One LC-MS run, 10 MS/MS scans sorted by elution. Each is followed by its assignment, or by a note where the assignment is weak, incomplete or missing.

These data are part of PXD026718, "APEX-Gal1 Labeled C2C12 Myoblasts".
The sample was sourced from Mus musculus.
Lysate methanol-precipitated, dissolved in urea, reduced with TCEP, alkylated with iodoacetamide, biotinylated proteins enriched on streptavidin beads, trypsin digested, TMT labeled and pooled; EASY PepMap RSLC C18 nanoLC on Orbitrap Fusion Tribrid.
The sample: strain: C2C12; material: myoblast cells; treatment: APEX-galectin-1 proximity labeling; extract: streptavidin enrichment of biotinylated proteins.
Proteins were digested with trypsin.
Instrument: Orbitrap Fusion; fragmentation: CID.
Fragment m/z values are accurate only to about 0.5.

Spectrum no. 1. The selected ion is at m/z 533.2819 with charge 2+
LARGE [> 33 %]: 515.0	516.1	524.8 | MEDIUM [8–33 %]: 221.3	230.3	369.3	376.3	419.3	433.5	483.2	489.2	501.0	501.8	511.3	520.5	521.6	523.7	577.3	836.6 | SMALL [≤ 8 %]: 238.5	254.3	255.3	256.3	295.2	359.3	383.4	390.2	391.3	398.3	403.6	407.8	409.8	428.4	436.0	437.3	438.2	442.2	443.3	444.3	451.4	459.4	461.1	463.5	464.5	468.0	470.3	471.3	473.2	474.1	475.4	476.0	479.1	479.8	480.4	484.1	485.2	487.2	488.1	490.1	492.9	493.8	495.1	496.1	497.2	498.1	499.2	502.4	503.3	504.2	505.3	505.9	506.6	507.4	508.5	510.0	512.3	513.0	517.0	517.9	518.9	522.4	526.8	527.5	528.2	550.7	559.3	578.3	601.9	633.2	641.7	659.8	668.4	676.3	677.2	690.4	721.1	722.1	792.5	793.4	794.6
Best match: TQC[Carbamidomethyl]VGSGK[TMT6plex] (confident)
Precursor error: +0.5 ppm; Taxon: Mus musculus; Neutral mass: 1064.549 Da
Peak assignments: 230.3 [b2], 376.3 [y1], 390.2 [b3], 433.5 [y2], 483.2 [y7++], 489.2 [b4], 490.1 [b4 isotope], 520.5 [y3], 524.8 [precursor-H2O++], 577.3 [y4], 578.3 [y4 isotope], 690.4 [b7], 836.6 [y6]

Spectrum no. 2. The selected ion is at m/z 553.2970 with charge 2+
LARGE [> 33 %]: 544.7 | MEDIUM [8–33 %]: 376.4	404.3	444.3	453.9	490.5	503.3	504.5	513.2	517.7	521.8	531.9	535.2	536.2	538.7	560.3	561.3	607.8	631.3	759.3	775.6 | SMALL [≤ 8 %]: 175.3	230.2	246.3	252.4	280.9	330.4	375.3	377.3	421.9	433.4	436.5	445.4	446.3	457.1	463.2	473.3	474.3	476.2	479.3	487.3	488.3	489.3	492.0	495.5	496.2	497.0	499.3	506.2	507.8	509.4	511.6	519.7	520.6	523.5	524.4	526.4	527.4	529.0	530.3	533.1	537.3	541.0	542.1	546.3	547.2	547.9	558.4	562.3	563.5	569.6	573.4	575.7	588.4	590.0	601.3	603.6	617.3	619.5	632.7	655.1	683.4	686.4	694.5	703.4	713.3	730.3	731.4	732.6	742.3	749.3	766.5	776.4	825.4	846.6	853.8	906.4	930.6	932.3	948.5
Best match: MQNLNEK[TMT6plex] (likely)
Neutral mass: 1104.579 Da
Peak assignments: 376.4 [y1], 377.3 [y1 isotope], 544.7 [precursor-H2O++], 619.5 [y3], 730.3 [b6], 846.6 [y5]

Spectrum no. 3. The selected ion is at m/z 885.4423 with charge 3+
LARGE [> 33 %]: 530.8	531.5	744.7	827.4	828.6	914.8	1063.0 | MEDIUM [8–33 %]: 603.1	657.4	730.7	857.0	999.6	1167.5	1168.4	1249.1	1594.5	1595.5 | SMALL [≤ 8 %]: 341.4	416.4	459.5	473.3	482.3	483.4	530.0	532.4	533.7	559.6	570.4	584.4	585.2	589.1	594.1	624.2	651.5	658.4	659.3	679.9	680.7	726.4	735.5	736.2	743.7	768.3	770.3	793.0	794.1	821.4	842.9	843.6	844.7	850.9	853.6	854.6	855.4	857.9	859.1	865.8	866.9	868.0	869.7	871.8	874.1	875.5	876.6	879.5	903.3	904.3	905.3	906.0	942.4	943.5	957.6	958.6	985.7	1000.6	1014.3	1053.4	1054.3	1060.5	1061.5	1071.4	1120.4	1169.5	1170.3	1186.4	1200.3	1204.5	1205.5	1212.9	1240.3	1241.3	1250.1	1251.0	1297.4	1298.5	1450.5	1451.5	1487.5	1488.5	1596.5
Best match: [TMT6plex]-GEDGK[TMT6plex]DGSPGEPGAN[Deamidated]GLPGAAGER (confident)
Precursor error: +2.5 ppm; Taxon: Mus musculus; Neutral mass: 2653.305 Da
Peak assignments: 530.8 [b6++], 584.4 [y13++], 603.1 [b8++], 657.4 [y7], 658.4 [y7 isotope], 679.9 [b10++], 744.7 [b11++], 770.3 [y8], 793.0 [b12++], 821.4 [b13++], 827.4 [y9], 857.0 [b14++], 914.8 [b15++], 942.4 [y10], 999.6 [b17++], 1060.5 [b6], 1061.5 [b6 isotope], 1063.0 [y21++], 1167.5 [y13], 1168.4 [y13 isotope], 1204.5 [b8], 1205.5 [b8 isotope], 1450.5 [y16], 1451.5 [y16 isotope], 1487.5 [b11], 1488.5 [b11 isotope], 1594.5 [y18], 1595.5 [y18 isotope]

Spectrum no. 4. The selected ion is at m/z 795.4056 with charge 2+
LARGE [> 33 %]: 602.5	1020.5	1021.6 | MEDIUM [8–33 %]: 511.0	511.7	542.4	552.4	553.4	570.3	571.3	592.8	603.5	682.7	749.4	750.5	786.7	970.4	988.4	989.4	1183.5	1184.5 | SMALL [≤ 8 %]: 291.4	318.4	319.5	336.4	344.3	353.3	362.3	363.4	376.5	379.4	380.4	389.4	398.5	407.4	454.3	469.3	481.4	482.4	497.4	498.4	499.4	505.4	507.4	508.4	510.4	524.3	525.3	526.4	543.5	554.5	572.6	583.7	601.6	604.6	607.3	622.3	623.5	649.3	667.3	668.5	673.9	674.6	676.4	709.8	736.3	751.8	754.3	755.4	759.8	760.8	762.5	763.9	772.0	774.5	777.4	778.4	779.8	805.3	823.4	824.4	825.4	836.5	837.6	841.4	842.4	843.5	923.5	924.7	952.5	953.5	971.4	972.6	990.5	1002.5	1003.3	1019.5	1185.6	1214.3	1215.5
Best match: ATAYYPSSFPEK[TMT6plex] (confident)
Precursor error: -0.6 ppm; Taxon: Mus musculus; Neutral mass: 1588.797 Da
Peak assignments: 389.4 [b4-H2O], 511.0 [y7++], 542.4 [a5], 552.4 [b5-H2O], 553.4 [b5-H2O isotope], 570.3 [b5], 571.3 [b5 isotope], 592.8 [y8++], 602.5 [y3], 603.5 [y3 isotope], 667.3 [b6], 673.9 [y9++], 749.4 [y4], 750.5 [y4 isotope], 823.4 [b8-H2O], 824.4 [b8-H2O isotope], 836.5 [y5], 837.6 [y5 isotope], 841.4 [b8], 842.4 [b8 isotope], 923.5 [y6], 970.4 [b9-H2O], 988.4 [b9], 989.4 [b9 isotope], 1020.5 [y7], 1183.5 [y8]

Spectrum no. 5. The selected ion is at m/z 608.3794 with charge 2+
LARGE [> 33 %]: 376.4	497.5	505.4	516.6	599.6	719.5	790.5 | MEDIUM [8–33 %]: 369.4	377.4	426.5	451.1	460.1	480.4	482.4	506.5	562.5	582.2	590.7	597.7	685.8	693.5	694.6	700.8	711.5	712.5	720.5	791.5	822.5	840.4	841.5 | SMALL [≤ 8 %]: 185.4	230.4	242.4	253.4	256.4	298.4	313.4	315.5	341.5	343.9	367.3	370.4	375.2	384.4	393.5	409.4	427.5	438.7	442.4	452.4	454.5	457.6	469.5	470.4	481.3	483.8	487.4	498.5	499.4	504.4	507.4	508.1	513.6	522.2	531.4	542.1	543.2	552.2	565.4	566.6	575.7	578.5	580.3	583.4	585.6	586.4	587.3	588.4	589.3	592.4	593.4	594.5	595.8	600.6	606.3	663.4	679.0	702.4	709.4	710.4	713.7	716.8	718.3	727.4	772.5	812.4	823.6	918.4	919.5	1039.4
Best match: LALQALTEK[TMT6plex] (confident)
Precursor error: +0.4 ppm; Taxon: Mus musculus; Neutral mass: 1214.744 Da
Peak assignments: 298.4 [b3], 376.4 [y1], 377.4 [y1 isotope], 409.4 [b4-NH3], 426.5 [b4], 427.5 [b4 isotope], 451.1 [y6-H2O++], 460.1 [y6++], 480.4 [b5-NH3], 481.3 [b5-NH3 isotope], 487.4 [y2-H2O], 497.5 [b5], 498.5 [b5 isotope], 505.4 [y2], 506.5 [y2 isotope], 516.6 [y7++], 588.4 [y3-H2O], 592.4 [b6-H2O], 593.4 [b6-NH3], 594.5 [b6-NH3 isotope], 599.6 [precursor-H2O++], 606.3 [y3], 693.5 [b7-H2O], 711.5 [b7], 712.5 [b7 isotope], 719.5 [y4], 720.5 [y4 isotope], 790.5 [y5], 791.5 [y5 isotope], 822.5 [b8-H2O], 840.4 [b8], 841.5 [b8 isotope]

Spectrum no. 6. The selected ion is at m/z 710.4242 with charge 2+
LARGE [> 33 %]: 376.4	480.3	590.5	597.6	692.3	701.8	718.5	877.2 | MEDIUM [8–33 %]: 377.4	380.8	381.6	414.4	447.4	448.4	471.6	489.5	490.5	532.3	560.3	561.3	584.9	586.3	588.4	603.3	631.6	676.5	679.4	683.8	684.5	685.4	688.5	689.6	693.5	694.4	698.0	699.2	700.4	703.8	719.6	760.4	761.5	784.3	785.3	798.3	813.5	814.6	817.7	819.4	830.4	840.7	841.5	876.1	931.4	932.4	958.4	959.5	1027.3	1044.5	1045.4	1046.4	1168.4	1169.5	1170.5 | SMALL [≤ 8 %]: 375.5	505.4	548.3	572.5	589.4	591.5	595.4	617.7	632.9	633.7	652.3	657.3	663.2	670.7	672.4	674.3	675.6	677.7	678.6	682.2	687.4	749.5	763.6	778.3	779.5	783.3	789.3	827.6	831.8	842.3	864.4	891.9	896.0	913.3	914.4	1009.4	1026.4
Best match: LLFNDVQTLK[TMT6plex] (confident)
Precursor error: +0.2 ppm; Taxon: Mus musculus; Neutral mass: 1418.834 Da
Peak assignments: 376.4 [y1], 377.4 [y1 isotope], 489.5 [y2], 490.5 [y2 isotope], 572.5 [y3-H2O], 586.3 [b5-NH3], 590.5 [y3], 591.5 [y3 isotope], 597.6 [y8++], 603.3 [b5], 684.5 [b6-H2O], 685.4 [b6-NH3], 701.8 [precursor-H2O++], 718.5 [y4], 719.6 [y4 isotope], 813.5 [b7-NH3], 817.7 [y5], 830.4 [b7], 931.4 [b8], 1044.5 [b9], 1045.4 [b9 isotope]

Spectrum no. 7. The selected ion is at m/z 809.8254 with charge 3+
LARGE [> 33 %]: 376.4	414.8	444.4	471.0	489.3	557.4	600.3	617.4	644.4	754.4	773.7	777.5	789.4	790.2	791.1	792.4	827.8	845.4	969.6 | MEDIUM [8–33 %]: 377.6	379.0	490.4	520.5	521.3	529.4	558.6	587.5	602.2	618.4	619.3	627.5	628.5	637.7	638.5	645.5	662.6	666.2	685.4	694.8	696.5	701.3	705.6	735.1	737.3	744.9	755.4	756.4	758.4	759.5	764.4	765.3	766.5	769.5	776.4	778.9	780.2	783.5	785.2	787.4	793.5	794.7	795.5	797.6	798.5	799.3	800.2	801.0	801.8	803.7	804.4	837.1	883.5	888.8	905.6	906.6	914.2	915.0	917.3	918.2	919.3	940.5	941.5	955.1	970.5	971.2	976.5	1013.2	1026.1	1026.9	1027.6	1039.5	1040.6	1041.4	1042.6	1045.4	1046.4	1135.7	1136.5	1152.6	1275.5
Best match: [TMT6plex]-ISVVQALVLTQQYHQLK[TMT6plex] selected as M+1 (confident)
Neutral mass: 2426.454 Da (M+1 peak)
Peak assignments: 376.4 [y1], 489.3 [y2], 490.4 [y2 isotope], 520.5 [b8++], 529.4 [b3], 617.4 [y3], 618.4 [y3 isotope], 628.5 [b4], 754.4 [y4], 755.4 [y4 isotope], 803.7 [precursor-H2O+++], 837.1 [b13++], 905.6 [b14++], 940.5 [b7], 941.5 [b7 isotope], 969.6 [b15++], 1026.1 [b16++], 1152.6 [b9]

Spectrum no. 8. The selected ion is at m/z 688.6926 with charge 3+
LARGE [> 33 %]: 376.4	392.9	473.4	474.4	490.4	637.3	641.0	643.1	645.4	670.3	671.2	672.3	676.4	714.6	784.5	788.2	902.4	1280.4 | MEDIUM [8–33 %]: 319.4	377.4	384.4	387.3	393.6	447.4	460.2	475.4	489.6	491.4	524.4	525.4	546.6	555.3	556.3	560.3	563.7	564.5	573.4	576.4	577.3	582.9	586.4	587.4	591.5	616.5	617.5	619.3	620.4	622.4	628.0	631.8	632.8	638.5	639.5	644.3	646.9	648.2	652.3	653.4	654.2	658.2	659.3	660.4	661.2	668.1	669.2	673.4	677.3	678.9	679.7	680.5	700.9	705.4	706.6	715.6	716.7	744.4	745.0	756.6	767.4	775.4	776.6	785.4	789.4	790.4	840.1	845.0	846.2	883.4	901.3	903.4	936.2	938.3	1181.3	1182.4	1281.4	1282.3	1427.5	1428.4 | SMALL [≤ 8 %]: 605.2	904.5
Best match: VDGTGFVVYDGAVFFNK[TMT6plex] (confident)
Precursor error: -0.3 ppm; Taxon: Mus musculus; Neutral mass: 2063.056 Da
Peak assignments: 319.4 [y3++], 376.4 [y1], 377.4 [y1 isotope], 392.9 [y4++], 490.4 [y2], 491.4 [y2 isotope], 591.5 [b12++], 620.4 [y3-NH3], 637.3 [y3], 641.0 [b13++], 645.4 [y9++], 676.4 [b7], 705.4 [b14-H2O++], 714.6 [b14++], 744.4 [y11++], 775.4 [b8], 776.6 [b8 isotope], 784.5 [y4], 785.4 [y4 isotope], 788.2 [b15++], 845.0 [b16++], 883.4 [y5]

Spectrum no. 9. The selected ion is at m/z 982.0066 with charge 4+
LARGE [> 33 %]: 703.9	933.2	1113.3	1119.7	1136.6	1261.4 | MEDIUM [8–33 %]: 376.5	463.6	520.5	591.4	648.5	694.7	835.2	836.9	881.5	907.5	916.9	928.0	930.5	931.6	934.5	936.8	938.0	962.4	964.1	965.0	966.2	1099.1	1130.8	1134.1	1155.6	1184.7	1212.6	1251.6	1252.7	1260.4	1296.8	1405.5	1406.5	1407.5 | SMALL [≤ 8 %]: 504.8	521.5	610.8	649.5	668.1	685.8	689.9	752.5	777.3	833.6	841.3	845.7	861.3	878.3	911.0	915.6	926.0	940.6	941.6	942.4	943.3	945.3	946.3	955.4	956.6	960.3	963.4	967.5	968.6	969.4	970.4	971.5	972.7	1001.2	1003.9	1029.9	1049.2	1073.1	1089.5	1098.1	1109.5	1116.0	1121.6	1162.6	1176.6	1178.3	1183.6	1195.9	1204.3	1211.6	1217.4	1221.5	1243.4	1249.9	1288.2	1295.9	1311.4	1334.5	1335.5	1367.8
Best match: RTEGFSVTLDDLAPDTTYLVQVQALTQEGQGAGSK[TMT6plex] (confident)
Precursor error: +0.4 ppm; Taxon: Mus musculus; Neutral mass: 3923.997 Da
Peak assignments: 376.5 [y1], 463.6 [y2], 520.5 [y3], 521.5 [y3 isotope], 591.4 [b5 or y4], 648.5 [y5], 649.5 [y5 isotope], 703.9 [b13++], 833.6 [y7], 962.4 [y8], 963.4 [y8 isotope], 1212.6 [y21++], 1311.4 [b24++], 1367.8 [b25++]

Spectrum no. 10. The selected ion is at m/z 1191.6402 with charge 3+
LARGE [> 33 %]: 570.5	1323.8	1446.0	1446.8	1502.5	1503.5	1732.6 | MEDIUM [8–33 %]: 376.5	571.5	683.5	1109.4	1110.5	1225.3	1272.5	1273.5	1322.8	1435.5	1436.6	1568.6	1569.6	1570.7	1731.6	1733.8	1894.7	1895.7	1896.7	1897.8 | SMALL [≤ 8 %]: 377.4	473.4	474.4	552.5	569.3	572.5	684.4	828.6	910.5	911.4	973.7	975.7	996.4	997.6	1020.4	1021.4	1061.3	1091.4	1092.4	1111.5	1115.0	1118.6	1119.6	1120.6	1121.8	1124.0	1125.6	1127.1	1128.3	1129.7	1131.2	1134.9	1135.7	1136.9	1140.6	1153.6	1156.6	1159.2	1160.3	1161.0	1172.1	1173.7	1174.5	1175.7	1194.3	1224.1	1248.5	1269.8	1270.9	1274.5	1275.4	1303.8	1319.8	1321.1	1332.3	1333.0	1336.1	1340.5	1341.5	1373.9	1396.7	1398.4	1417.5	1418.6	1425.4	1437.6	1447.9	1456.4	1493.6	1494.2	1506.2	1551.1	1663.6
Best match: [TMT6plex]-TIYSEQEIFDIYYPTEQVTIQVLPPK[TMT6plex] (probable)
Precursor error: -3.4 ppm; Taxon: Mus musculus; Neutral mass: 3571.899 Da
Peak assignments: 376.5 [y1], 377.4 [y1 isotope], 570.5 [y3], 571.5 [y3 isotope], 683.5 [y4], 684.4 [y4 isotope], 910.5 [y6], 911.4 [y6 isotope], 996.4 [b14++], 1225.3 [b18++], 1340.5 [b9], 1436.6 [b22-H2O++], 1446.0 [b22++], 1502.5 [b23++], 1568.6 [b11], 1569.6 [b11 isotope], 1731.6 [b12], 1894.7 [b13]